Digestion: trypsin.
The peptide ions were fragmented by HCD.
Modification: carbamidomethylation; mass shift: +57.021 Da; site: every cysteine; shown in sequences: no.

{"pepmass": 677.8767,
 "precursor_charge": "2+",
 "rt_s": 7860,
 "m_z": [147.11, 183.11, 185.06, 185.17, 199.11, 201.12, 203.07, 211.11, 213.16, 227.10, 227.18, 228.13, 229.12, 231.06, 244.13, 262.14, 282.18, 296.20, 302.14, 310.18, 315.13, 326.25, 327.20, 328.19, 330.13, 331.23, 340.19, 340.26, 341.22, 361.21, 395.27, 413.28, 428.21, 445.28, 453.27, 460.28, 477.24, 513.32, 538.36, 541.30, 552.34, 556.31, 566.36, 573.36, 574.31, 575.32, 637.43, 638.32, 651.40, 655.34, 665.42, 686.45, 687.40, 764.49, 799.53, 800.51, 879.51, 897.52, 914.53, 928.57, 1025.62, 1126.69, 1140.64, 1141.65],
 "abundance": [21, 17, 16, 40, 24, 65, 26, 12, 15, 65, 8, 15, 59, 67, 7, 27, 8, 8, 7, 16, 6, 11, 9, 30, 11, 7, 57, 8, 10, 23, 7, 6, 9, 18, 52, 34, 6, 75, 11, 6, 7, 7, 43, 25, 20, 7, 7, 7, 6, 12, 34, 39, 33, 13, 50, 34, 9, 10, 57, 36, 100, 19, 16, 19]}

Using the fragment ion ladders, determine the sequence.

Given a precursor m/z of 677.8767 and a charge of 2+, the neutral mass equals 1353.739 Da.

From a start of water plus a proton (19.018), the y ions read from the C-terminal end:
y1 147.11: +128.09 = K
y2 262.14: +115.03 = D
y3 361.21: +99.07 = V
y4 460.28: +99.07 = V
y5 573.36: +113.08 = L/I
y6 686.45: +113.09 = L/I
y7 799.53: +113.08 = L/I
y8 928.57: +129.04 = E
y9 1025.62: +97.05 = P
How far from the last y ion to MH+? 329.13 = a gap, not read here

b ions read from the N-terminal end; the starting point is a proton (1.007):
b2 231.06: +230.05 = a mass that would fit D + D
b3 330.13: +99.07 = V

These singly charged ions give only part of the sequence: <gap 230.05>VPELLLVVDK. Mass does not tell L from I, so L stands for either.

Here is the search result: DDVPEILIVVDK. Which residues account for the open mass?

230.05: DD, 230.054 by calculation
Peptide mass: 1353.739 Da (calculated).

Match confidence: 99%
Explained peaks: 147.11 is y1, 262.14 is y2, 361.21 is y3, 460.28 is y4, 573.36 is y5, 686.45 is y6, 799.53 is y7, 928.57 is y8, 1025.62 is y9, 513.32 is y9^2, 231.06 is b2, 330.13 is b3, 244.13 is y2-H2O, 203.07 is a2, 302.14 is a3, 326.25 is internal LIV, 340.19 is internal PEI, 340.26 is internal ILI, 453.27 is internal PEIL, 566.36 is internal PEILI, 665.42 is internal PEILIV